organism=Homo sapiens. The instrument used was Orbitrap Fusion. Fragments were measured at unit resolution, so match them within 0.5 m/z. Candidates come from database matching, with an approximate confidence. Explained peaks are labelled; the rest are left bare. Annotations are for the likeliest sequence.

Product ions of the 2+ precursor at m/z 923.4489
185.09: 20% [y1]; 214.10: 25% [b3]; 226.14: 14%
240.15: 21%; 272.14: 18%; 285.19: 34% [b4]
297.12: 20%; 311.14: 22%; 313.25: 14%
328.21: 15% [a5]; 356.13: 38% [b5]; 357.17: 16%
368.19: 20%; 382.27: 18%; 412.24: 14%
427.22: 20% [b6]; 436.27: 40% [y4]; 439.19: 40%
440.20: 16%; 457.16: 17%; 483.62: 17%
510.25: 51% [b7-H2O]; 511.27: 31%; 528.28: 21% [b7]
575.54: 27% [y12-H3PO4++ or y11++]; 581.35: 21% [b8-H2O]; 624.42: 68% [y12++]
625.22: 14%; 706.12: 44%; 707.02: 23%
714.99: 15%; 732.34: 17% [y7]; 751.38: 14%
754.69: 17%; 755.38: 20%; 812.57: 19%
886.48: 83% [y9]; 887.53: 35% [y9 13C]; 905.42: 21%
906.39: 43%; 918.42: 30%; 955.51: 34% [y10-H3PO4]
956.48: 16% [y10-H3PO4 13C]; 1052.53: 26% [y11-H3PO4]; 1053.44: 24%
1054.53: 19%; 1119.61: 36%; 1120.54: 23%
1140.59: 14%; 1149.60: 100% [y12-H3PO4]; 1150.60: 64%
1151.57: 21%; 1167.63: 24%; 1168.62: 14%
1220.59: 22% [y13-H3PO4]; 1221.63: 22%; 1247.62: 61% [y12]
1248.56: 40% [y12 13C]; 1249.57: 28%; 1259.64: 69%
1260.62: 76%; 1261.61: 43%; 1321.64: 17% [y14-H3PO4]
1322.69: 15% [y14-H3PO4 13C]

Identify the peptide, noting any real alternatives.
AAAAAATAPPS(+79.97)PGPAQPGPR(+10.01)
Conf.: 99%

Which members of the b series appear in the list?
b3, b4, b5, b6 and b7.

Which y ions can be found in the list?
y1, y4, y7, y9 and y12.